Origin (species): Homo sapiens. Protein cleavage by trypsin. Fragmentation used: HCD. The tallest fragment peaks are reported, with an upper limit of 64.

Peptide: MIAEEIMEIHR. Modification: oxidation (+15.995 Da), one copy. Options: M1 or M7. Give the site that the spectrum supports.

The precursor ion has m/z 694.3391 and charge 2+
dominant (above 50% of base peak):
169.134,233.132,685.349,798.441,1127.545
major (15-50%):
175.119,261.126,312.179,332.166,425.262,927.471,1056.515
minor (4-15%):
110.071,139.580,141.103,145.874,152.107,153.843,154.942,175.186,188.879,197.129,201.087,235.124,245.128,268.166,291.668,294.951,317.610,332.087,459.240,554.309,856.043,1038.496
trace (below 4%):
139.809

Localization to M1 is in line with y5 at 685.349, y6 at 798.441 and y9 at 1127.545; localization to M7 is not. So it is M1: M[+15.9949]IAEEIMEIHR.

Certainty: confident
Peak identities: {"y1": 175.119, "y2": 312.179, "y3": 425.262, "y4": 554.309, "y5": 685.349, "y6": 798.441, "y7": 927.471, "y8": 1056.515, "y9": 1127.545, "b2": 261.126, "b3": 332.166, "y8-H2O": 1038.496, "b2-CH4SO": 197.129, "b3-CH4SO": 268.166, "a2": 233.132, "int(AE)": 201.087, "Imm-H": 110.071}